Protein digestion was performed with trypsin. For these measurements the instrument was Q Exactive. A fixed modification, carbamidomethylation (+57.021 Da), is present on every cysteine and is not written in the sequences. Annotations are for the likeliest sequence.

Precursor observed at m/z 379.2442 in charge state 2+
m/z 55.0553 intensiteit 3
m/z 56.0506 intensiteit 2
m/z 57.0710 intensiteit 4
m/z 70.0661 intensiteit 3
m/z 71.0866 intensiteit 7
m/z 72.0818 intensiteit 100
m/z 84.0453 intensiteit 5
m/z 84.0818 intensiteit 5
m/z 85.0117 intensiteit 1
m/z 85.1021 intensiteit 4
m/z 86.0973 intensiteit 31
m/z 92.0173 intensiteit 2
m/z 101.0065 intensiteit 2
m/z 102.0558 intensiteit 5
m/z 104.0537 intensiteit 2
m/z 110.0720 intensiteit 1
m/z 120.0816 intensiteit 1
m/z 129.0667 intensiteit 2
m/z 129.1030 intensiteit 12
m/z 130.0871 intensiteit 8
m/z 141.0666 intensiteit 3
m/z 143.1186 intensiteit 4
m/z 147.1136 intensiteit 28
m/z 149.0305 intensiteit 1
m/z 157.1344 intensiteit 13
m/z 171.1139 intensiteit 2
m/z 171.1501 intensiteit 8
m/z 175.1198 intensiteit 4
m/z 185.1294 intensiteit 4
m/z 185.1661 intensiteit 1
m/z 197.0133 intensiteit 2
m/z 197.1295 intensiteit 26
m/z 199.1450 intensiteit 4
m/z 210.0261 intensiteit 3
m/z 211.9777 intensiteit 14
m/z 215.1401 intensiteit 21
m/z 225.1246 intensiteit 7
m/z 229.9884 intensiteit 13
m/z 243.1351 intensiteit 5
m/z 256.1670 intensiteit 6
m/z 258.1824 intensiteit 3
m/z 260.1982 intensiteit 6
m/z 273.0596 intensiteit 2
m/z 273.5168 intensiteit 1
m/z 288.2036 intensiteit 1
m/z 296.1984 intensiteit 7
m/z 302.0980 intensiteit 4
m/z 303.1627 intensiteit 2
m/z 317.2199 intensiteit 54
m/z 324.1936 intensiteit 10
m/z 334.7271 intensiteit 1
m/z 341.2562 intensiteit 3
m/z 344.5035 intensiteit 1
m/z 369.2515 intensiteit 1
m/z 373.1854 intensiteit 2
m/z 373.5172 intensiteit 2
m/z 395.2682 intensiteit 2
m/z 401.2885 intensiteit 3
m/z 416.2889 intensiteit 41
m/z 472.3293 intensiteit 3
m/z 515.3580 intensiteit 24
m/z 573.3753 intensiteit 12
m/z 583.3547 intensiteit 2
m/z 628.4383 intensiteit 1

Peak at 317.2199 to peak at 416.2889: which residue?
Subtraction gives 99.0690, which matches the residue mass of valine (V) (99.0684).

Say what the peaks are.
{"72.0818": "imm(V)", "84.0453": "imm(E-H2O)", "84.0818": "imm(K-NH3)", "86.0973": "imm(L/I)", "102.0558": "a1", "129.1030": "y1-H2O", "130.0871": "y1-NH3", "143.1186": "int(GL-CO)", "147.1136": "y1", "171.1139": "int(GL)", "171.1501": "int(VV-CO)", "199.1450": "int(VV)", "215.1401": "a2", "225.1246": "b2-H2O", "243.1351": "b2", "256.1670": "int(VVG)", "258.1824": "y5++", "260.1982": "y2", "317.2199": "y3", "324.1936": "b3-H2O", "369.2515": "int(LVVG)", "416.2889": "y4", "515.3580": "y5", "628.4383": "y6"}

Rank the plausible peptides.
  ELVVGLK (99%)

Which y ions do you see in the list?
y1, y2, y3, y4, y5 and y6.

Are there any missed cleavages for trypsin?
No missed cleavages.

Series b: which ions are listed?
b2.